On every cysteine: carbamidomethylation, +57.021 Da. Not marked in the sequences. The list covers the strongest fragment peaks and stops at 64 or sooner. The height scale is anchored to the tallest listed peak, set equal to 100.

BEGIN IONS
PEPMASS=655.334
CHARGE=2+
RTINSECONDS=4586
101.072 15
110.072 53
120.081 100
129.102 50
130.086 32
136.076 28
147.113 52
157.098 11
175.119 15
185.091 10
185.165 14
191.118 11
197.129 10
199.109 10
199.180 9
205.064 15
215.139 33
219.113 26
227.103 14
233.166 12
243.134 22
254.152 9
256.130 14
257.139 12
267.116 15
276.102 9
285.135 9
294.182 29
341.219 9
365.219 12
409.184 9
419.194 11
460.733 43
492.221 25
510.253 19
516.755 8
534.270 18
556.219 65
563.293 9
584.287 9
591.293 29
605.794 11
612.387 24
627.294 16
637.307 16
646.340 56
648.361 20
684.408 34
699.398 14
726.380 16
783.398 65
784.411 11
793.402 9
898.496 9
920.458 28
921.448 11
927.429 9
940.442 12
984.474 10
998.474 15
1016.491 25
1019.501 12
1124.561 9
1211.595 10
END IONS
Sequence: ELFHGPTYAFK
Match confidence: very strong, 99%
PTMs: none
Molecular formula: C64H88N14O16
Calculated mass: 1308.6503 Da
Backbone bonds with an ion: 7 of 10
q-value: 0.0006
Organism: Candida albicans
Peptide ends: one end was not made by the enzyme
Fragment assignments: 147.113 (y1), 294.182 (y2), 365.219 (y3), 726.380 (y6), 783.398 (y7), 920.458 (y8), 460.733 (y8++), 534.270 (y9++), 243.134 (b2), 584.287 (b5), 1016.491 (b9), 129.102 (y1-H2O), 130.086 (y1-NH3), 927.429 (b8-H2O), 998.474 (b9-H2O), 215.139 (a2), 191.118 (internal-AF-CO), 199.109 (internal-PT), 219.113 (internal-AF), 256.130 (internal-GPT), 257.139 (internal-FH-CO), 285.135 (internal-FH), 419.194 (internal-GPTY), 110.072 (imm. H), 120.081 (imm. F), 136.076 (imm. Y)

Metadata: Digestion protease: trypsin. Fragmented using HCD.